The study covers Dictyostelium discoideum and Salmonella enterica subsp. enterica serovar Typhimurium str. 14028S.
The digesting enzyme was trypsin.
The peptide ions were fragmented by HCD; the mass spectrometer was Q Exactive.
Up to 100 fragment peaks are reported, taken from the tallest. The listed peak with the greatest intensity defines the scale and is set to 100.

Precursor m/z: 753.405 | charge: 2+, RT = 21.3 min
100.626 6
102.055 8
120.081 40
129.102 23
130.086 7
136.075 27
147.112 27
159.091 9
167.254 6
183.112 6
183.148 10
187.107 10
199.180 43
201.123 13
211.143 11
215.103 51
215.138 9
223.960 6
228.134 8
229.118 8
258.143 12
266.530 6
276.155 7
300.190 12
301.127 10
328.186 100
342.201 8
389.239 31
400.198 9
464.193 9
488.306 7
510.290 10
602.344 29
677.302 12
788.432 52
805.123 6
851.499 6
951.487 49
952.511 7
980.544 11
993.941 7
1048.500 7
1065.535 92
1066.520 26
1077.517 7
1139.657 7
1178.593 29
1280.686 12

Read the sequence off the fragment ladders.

Taking the precursor at m/z 753.405 with its charge of 2+, we get a neutral mass of 1504.795 Da.

From a start of water plus a proton (19.018), the y ions read from the C-terminal end:
y1 147.112: +128.094 = K
y2 276.155: +129.043 = E
y3 389.239: +113.084 = L/I
y4 488.306: +99.067 = V
y5 602.344: +114.038 = N
y6 788.432: +186.088 = W
y7 951.487: +163.055 = Y
y8 1065.535: +114.048 = N
Subtracting the last y ion from MH+: 440.27 = a gap that this step does not resolve

Here is the b series, read from the N-terminus and starting from a proton (1.007):
b2 215.103: +214.096 = a gap that may be D + V (this step gives no order)
b3 328.186: +113.083 = L/I

b 328.186 plus y 1065.535 differs from the neutral mass plus two protons by 113.09 = L/I

That gives <gap 214.096>LLNYWNVLEK; these steps do not settle the rest. L is written for L/I.

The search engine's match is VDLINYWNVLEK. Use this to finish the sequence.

The gap of 214.096 is VD, calculated 214.095.
The whole peptide comes to 1504.793 Da, against 1504.795 measured.

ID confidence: confident
Identified fragments:
328.186,b3
1065.535,y8
788.432,y6
215.103,b2
951.487,y7
389.239,y3
602.344,y5
136.075,Y immonium
147.112,y1
129.102,y1-H2O
201.123,int(DL-CO)
300.190,a3
258.143,y2-H2O
187.107,a2
301.127,int(WN)
159.091,W immonium
400.198,int(WNV)
464.193,int(NYW)
229.118,int(DL)
342.201,int(DLI)
228.134,int(IN)
102.055,E immonium
130.086,y1-NH3
276.155,y2
1048.500,y8-NH3
488.306,y4